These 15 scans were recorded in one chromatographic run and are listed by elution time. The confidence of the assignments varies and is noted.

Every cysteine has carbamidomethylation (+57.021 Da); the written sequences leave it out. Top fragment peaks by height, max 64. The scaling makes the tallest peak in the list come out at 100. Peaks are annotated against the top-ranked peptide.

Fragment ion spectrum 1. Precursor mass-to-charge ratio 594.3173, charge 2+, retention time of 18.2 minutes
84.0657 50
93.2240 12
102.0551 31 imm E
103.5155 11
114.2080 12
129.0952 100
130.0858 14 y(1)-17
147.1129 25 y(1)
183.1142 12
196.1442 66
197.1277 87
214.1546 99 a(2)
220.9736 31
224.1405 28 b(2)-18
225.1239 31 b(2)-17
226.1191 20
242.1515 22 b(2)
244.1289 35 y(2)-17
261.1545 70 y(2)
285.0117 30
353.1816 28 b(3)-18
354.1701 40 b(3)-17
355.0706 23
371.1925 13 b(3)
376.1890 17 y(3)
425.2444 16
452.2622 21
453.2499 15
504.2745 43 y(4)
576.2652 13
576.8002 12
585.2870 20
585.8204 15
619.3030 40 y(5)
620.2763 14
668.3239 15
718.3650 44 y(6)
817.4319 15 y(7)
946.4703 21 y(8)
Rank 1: QIEVVDKDNK 0.99
Order not fixed by the main ion series: Q1-I2

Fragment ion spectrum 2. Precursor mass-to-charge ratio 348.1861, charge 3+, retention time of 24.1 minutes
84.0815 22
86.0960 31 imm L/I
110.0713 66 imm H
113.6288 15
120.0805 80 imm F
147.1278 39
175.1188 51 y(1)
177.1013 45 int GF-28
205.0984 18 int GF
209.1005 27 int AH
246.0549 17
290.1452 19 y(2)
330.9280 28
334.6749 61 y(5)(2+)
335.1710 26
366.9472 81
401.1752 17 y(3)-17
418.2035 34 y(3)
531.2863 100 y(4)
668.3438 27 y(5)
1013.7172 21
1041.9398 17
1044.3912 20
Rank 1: VGFAHLQDR 0.99
Order not fixed by the main ion series: V1-A4

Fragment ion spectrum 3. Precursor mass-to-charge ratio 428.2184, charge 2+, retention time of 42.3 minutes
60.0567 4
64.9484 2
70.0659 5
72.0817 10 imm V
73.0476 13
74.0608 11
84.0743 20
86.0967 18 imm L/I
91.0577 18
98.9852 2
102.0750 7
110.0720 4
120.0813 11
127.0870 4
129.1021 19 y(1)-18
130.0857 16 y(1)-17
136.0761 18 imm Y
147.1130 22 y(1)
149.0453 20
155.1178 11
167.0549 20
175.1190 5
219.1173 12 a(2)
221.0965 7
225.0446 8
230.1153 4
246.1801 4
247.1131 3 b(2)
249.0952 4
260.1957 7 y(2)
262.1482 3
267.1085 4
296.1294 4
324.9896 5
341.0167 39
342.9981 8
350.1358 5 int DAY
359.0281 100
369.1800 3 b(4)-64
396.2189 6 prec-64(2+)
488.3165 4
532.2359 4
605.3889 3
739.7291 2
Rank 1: M[Oxidation]VDAYLK 0.45 / M[Oxidation]VDAYIK 0.45
The I/L forms fit the peaks equally well.

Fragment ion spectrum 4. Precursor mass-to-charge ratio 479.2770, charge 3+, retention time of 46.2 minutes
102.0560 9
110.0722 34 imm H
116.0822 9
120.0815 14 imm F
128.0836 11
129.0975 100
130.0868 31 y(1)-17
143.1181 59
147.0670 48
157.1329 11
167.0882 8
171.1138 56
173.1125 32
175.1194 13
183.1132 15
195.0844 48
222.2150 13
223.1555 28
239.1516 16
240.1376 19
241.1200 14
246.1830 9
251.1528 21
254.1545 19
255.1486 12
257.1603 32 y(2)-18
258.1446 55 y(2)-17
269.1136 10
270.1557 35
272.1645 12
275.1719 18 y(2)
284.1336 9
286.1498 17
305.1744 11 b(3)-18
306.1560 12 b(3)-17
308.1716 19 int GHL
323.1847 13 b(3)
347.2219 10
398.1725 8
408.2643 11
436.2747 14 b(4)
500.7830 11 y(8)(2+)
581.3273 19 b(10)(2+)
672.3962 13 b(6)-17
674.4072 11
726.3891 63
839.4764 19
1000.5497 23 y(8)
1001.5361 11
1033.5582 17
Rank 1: KGHLPRPIFDQK 0.90
Order not fixed by the main ion series: K1-H3, P5-D10, Q11-K12

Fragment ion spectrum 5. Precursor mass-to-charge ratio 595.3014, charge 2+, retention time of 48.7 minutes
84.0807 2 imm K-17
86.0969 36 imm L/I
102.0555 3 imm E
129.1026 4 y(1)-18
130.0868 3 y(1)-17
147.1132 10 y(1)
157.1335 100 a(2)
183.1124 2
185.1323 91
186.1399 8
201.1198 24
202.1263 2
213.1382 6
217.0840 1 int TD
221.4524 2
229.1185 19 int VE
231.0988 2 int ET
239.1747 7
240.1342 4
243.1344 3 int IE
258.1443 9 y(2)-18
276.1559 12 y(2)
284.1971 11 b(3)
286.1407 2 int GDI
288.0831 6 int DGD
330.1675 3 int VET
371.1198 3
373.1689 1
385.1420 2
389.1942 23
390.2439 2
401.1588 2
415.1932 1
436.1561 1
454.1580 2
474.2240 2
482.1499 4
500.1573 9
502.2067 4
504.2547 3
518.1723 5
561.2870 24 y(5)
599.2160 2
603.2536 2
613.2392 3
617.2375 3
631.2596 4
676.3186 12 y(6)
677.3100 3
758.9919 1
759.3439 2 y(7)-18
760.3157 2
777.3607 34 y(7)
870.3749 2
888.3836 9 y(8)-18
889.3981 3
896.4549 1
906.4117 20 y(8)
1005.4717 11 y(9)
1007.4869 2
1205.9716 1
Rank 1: ALVETDGDIEK 0.99
Order not fixed by the main ion series: A1-L2, G7-I9

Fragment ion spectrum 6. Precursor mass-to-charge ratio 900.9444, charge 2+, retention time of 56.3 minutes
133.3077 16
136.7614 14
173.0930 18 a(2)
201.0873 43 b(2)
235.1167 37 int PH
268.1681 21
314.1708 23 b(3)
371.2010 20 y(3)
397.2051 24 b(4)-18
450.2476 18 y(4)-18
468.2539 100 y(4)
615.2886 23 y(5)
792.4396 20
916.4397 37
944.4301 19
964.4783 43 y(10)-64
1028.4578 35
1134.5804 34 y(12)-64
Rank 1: EALTSTGLGDGIAM[Oxidation]PHSK 0.90
Order not fixed by the main ion series: E1-A2, T4-A13, H16-K18

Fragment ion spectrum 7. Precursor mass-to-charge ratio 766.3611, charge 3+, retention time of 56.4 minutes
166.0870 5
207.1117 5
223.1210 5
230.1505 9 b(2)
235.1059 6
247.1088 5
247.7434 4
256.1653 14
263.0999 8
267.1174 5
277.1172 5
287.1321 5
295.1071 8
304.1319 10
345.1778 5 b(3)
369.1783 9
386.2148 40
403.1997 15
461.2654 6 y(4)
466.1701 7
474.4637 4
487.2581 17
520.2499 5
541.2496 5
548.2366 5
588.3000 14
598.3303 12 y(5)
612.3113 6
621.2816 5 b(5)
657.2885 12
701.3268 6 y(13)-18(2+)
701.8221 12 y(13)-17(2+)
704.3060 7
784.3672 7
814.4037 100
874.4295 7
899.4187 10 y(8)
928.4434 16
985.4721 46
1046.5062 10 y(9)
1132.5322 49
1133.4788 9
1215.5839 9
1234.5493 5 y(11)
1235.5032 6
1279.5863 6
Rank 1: TKDFEGVTGQTSFDADHNTVK 0.90
Order not fixed by the main ion series: T1-K2, F4-E5, G6-Q10, T11-S12, D14-D16, N18-K21

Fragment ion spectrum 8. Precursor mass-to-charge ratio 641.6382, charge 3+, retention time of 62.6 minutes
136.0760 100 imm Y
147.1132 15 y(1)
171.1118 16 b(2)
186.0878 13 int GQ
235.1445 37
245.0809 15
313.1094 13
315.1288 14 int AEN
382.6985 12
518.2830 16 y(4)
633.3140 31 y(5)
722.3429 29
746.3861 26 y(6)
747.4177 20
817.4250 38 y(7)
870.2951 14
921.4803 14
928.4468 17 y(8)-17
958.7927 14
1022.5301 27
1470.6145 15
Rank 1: VAENSEQYGQALDEIEK 0.90
Order not fixed by the main ion series: V1-A2, E3-Q10, E14-E16

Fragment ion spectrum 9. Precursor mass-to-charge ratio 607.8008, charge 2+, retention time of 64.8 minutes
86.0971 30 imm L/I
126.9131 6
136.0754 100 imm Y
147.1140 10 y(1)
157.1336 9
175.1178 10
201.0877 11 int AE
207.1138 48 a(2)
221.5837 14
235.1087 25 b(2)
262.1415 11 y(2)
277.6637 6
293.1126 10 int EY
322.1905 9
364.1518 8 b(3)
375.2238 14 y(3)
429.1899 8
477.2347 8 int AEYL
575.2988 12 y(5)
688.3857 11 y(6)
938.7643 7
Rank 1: YAEYLAELDK 0.99
Order not fixed by the main ion series: Y1-A2, A6-E7

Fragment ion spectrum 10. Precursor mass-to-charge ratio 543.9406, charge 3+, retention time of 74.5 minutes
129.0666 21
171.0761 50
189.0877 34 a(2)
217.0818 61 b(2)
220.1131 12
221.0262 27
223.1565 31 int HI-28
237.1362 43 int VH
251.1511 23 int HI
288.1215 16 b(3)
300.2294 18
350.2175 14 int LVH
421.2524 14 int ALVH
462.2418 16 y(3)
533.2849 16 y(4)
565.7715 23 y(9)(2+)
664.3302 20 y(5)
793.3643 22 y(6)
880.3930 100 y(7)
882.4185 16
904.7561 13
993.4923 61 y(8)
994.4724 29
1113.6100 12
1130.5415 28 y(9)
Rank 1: TDALVHISEMAWTR 0.99
Order not fixed by the main ion series: T1-D2, L4-V5, W12-R14

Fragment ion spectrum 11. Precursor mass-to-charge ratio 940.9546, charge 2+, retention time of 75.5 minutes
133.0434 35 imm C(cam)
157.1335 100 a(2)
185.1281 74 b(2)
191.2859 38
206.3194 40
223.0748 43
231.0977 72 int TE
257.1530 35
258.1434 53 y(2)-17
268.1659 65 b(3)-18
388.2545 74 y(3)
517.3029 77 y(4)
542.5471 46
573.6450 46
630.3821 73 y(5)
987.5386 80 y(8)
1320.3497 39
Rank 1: ALTECSTMEEVLELQK 0.90
Order not fixed by the main ion series: A1-L2, T3-M8, E9-V11, L14-K16

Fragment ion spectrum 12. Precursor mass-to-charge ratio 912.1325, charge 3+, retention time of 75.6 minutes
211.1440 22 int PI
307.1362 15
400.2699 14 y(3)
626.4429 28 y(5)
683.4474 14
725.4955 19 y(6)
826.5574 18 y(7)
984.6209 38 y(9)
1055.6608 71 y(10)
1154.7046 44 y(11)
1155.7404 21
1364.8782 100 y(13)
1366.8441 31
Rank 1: STYGYM[Oxidation]SGTSM[Oxidation]ATPIVAASTVLIRPK 0.90
Order not fixed by the main ion series: S1-T13, P14-I15, A18-S19, R24-K26

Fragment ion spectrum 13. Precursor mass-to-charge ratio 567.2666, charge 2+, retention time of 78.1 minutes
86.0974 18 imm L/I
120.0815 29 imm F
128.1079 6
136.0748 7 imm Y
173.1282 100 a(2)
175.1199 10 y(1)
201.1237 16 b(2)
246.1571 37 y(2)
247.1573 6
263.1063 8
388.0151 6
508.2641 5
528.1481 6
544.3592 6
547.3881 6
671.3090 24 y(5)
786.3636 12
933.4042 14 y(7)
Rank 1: SIFDYFDAR 0.99
Order not fixed by the main ion series: S1-I2, F3-D4, Y5-D7

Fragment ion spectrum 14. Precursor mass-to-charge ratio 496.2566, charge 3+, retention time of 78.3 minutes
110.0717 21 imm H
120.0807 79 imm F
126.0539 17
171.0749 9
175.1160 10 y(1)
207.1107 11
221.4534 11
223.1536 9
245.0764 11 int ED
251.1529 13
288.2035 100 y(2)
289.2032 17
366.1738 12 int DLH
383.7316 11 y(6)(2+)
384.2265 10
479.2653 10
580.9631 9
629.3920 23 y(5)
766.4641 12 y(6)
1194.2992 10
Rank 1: ESFEDLHLLDLR 0.90
Order not fixed by the main ion series: E1-L6, L8-D10

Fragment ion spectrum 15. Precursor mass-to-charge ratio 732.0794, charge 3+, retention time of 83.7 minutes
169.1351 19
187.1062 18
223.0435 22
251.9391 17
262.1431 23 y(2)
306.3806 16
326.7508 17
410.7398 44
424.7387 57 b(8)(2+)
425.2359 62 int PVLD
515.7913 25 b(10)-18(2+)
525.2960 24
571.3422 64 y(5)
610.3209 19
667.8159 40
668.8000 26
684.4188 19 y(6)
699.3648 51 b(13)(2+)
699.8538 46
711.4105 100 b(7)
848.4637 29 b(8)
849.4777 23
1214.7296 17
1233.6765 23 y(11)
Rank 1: RLLAEAGHISYADLLPVLDK 0.90
Order not fixed by the main ion series: R1-G7, S10-D13, P16-L18, D19-K20

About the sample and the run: Species listed for the study: Streptococcus pneumoniae TIGR4 and Streptococcus pneumoniae D39. The sample: strain: TIGR4; genotype: wild type; material: cell lysate; extract: size-exclusion fractions 4-5, >10 kDa, SDS-PAGE band. Proteolytic enzyme: trypsin. The data come from Q Exactive HF.